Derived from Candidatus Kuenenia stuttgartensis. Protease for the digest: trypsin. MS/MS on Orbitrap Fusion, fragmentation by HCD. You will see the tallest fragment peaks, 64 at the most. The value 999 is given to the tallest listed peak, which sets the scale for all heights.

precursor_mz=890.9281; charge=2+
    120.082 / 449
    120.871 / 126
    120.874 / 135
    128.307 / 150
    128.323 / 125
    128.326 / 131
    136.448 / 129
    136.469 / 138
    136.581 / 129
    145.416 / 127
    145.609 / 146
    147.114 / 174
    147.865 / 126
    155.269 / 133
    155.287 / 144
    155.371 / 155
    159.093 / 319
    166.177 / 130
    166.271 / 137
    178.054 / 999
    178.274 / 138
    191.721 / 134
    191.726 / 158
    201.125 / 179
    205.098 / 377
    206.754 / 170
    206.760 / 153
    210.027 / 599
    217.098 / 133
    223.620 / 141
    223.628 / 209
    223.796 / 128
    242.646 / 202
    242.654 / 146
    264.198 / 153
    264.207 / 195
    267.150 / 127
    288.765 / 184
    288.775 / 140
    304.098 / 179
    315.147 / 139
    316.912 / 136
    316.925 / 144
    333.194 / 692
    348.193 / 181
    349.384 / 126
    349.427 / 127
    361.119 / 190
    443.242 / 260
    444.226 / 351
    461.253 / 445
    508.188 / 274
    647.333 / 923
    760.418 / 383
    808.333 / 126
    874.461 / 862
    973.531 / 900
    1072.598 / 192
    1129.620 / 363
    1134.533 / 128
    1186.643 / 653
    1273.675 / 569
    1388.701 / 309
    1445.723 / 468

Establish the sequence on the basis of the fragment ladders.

With m/z 890.9281 and charge 2+, the precursor has a neutral mass of 1779.842 Da.

y-ion ladder, read starting at the C-terminus, from H2O plus a proton (19.018):
y1 147.114: +128.096 = K
y2 333.194: +186.080 = W
y3 461.253: +128.059 = Q
y4 647.333: +186.080 = W
y5 760.418: +113.085 = L/I
y6 874.461: +114.043 = N
y7 973.531: +99.070 = V
y8 1072.598: +99.067 = V
y9 1129.620: +57.022 = G
y10 1186.643: +57.023 = G
y11 1273.675: +87.032 = S
y12 1388.701: +115.026 = D
y13 1445.723: +57.022 = G
End of the y ladder to MH+: 335.13 = an unread stretch

From the N-terminus, the b series, with one proton (1.007) as its origin:
b2 205.098: +204.091 = a gap that fits F + G (order open)
b? 508.188: +303.090 = an unread stretch
b? 808.333: +300.145 = an unread stretch
b? 1134.533: +326.200 = an unread stretch

b 205.098 plus y 1445.723 differs from the neutral mass plus two protons by 131.04 = M

Combined: {204.091}MGDSGGVVNLWQWK. These steps give only the mass of each gap. Any L could be I.

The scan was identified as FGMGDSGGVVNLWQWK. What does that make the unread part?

204.091: FG, 204.090 by calculation
Its calculated mass is 1779.840 Da, and the precursor gives 1779.842.

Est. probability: 99%
Fragment assignments:
  120.082 Imm-F
  147.114 y1+
  159.093 Imm-W
  205.098 b2+
  304.098 MGD internal
  315.147 WQ internal
  333.194 y2+
  361.119 GMGD internal
  443.242 y3-H2O+
  444.226 y3-NH3+
  461.253 y3+
  508.188 b5+
  647.333 y4+
  760.418 y5+
  808.333 b9+
  874.461 y6+
  973.531 y7+
  1072.598 y8+
  1129.620 y9+
  1134.533 b12+
  1186.643 y10+
  1273.675 y11+
  1388.701 y12+
  1445.723 y13+